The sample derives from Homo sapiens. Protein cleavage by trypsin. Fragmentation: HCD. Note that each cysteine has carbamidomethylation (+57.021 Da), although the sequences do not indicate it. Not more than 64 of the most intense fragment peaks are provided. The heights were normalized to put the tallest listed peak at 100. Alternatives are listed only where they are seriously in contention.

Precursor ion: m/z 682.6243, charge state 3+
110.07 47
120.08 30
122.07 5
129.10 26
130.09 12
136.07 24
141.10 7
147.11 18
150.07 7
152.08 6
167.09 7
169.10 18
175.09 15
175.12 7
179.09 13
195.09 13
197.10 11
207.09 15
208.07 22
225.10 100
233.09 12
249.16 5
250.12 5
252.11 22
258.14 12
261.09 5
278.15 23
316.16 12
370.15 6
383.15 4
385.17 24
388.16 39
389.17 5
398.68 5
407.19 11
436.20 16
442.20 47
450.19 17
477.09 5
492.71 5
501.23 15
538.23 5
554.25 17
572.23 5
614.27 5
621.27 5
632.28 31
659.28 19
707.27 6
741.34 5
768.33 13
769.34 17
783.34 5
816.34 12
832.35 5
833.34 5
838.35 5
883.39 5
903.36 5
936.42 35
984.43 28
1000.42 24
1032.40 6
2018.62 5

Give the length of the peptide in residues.
16 residues in total.

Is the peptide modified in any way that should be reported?
Yes, report oxidation on M12.

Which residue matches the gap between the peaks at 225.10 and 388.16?
For a gap of 163.06, the match is tyrosine (Y), with residue mass 163.06.

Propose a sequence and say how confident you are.
SHYLMHNYPAFM[Oxidation]MEMK (confidence 95%)

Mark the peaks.
y1 = 147.11; y2 = 278.15; y3 = 407.19; y4 = 538.23; y7 = 903.36; y8 = 1000.42; b2 = 225.10; b3 = 388.16; b5 = 632.28; b6 = 769.34; b6^2 = 385.17; b7^2 = 442.20; y1-18 = 129.10; y1-17 = 130.09; y5-64 = 621.27; y6-64 = 768.33; y8-64 = 936.42; b2-18 = 207.09; b3-18 = 370.15; b5-18 = 614.27; a2 = 197.10; internal PA-28 = 141.10; internal PA = 169.10; internal ME-28 = 233.09; internal HN = 252.11; internal ME = 261.09; internal PAF = 316.16; internal MHN = 383.15; imm(H) = 110.07; imm(F) = 120.08; imm(Y) = 136.07

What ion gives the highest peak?
Peak at m/z 225.10, assigned b2: the first 2 residues (SH), charge 1+.

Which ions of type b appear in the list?
b2, b3, b5, b6 and b7.

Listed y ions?
y1, y2, y3, y4, y7 and y8.

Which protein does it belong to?
Retrotransposon-derived protein PEG10 (PEG10, Q86TG7), residues 140 to 155.